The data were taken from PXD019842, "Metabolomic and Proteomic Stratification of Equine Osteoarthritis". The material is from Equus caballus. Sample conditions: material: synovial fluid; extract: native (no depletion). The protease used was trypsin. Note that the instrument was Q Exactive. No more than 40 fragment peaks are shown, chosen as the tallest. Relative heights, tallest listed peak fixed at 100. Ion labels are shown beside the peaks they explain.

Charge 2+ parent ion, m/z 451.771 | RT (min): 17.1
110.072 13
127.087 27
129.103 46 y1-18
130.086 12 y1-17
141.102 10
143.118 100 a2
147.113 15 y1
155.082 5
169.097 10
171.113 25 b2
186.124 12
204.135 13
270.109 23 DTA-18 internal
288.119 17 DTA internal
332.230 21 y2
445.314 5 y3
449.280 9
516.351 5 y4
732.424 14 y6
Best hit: AVDTALK[+57.0215]K (75%)